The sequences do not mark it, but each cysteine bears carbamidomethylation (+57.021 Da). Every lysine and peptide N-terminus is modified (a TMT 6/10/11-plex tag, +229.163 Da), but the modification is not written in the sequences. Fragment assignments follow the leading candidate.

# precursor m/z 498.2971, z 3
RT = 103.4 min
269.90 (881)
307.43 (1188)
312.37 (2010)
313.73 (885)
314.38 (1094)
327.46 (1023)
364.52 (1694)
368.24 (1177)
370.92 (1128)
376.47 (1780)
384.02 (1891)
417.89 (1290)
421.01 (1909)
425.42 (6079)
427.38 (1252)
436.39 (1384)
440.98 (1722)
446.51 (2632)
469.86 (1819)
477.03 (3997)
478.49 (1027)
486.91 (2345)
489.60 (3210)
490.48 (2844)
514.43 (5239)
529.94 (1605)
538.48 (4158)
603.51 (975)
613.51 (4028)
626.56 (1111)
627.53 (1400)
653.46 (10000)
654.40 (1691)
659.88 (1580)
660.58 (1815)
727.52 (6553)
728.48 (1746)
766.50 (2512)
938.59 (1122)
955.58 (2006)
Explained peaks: y2 at 312.37; y3 at 425.42; y4 at 538.48; y4^2+ at 269.90; y5 at 653.46; y6 at 766.50; y6^2+ at 384.02; y7^2+ at 440.98; b3 at 514.43; b4 at 613.51; b5 at 727.52; b5^2+ at 364.52; b6^2+ at 421.01; b7 at 955.58; b7^2+ at 478.49; b10^2+ at 659.88; y5^2+ or y8^3+ at 327.46; y5 isotope at 654.40; b5 isotope at 728.48
Rank 1: LGNVNIDIIHR
Match confidence: confident, 99%
Competing matches: none found
Molecular formula: C63[13C]4H114N19[15N]O18
Calculated mass: 1491.8725 Da
Share of listed intensity explained: 62%
Backbone bonds with an ion: 8 of 10
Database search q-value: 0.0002
From protein: Small subunit processome component 20 homolog (UTP20, O75691)
Order taken from the database: L1-N3

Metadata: Organism of origin: Homo sapiens. Proteins were digested with trypsin. The instrument in this experiment was Orbitrap Fusion Lumos; ions were fragmented by CID. Fragment tolerance: 0.5 m/z.